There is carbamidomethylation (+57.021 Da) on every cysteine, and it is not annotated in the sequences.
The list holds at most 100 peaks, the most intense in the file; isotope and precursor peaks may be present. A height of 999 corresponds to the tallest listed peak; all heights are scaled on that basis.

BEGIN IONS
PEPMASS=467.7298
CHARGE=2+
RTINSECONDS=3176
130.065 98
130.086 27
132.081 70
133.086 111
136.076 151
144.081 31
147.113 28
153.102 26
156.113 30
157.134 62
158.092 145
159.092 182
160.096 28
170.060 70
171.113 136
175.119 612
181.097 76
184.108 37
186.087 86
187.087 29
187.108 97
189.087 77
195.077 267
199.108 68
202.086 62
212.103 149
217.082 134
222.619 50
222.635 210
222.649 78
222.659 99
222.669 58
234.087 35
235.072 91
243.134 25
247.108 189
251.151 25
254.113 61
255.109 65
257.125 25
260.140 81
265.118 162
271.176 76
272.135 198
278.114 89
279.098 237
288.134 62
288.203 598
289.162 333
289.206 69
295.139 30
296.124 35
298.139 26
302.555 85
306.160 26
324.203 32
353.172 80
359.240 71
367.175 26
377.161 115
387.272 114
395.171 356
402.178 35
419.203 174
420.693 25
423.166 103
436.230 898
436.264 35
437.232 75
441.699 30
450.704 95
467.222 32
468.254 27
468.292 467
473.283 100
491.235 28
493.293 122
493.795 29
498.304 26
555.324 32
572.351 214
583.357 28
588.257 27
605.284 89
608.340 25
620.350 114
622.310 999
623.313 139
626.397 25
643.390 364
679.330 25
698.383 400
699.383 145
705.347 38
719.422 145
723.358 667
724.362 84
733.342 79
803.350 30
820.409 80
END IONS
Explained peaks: 175.119 is y(1) +R | 289.162 is y(2) +N | 436.230 is y(3) +F | 622.310 is y(4) +W | 723.358 is y(5) +T | 820.409 is y(6) +P | 212.103 is b(2) +NP | 158.092 is y(1)-NH3 | 272.135 is y(2)-NH3 | 419.203 is y(3)-NH3 | 605.284 is y(4)-NH3 | 705.347 is y(5)-H2O | 195.077 is b(2)-NH3 | 295.139 is b(3)-H2O | 296.124 is b(3)-NH3 | 184.108 is a(2) | 171.113 is internal PT-CO | 181.097 is internal PT-H2O | 199.108 is internal PT | 260.140 is internal TW-CO | 288.134 is internal TW | 159.092 is W immonium | 160.096 is W immonium 13C | 437.232 is y(3) 13C | 623.313 is y(4) 13C | 724.362 is y(5) 13C
Assignment: NPTWFNR (confidence 99%)
Mods: none; Molecular formula: C43H59N13O11; Precursor mass error: -0.7 ppm; Bond coverage: 6 of 6; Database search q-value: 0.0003; Organism: Cajanus cajan; Stretches of unproven order: none

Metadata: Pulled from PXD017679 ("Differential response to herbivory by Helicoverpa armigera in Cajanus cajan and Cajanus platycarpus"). The sample was taken from Cajanus cajan. Recorded for this sample: material: leaf. Proteins were cut into peptides with trypsin. Instrument for these spectra: Q Exactive HF.